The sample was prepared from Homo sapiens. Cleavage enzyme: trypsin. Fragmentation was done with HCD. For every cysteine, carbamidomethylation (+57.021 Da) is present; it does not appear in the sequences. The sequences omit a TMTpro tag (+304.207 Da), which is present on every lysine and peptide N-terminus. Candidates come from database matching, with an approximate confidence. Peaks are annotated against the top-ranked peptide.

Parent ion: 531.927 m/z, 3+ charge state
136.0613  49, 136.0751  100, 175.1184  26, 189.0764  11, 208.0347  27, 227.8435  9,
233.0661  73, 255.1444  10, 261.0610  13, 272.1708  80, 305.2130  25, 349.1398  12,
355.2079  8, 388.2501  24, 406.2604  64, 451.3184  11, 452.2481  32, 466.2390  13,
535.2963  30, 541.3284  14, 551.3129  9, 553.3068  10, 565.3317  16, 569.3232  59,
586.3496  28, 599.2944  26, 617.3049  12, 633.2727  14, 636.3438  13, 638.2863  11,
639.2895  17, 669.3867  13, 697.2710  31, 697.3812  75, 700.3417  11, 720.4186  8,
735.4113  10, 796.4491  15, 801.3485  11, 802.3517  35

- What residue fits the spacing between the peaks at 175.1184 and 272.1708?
  For a gap of 97.0524, the match is proline (P), with residue mass 97.0528.

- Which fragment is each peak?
  136.0751 imm. Y, 272.1708 y2, 697.3812 b3, 406.2604 b1, 569.3232 b2, 697.2710 y5, 175.1184 y1, 599.2944 y5-H3PO4, 305.2130 tag ion, 796.4491 b4, 541.3284 a2, 633.2727 y5-CH4SO, 669.3867 a3, 349.1398 y5²⁺, 700.3417 y6-H3PO4, 255.1444 y2-NH3, 551.3129 b2-H2O, 355.2079 y3-H3PO4

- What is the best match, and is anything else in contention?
  TYQVTPM(+15.99)T(+79.97)PR (98%)

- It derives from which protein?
  Disks large-associated protein 5 (DLGAP5, Q15398), residues 322 to 331.

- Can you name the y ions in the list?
  y1, y2 and y5.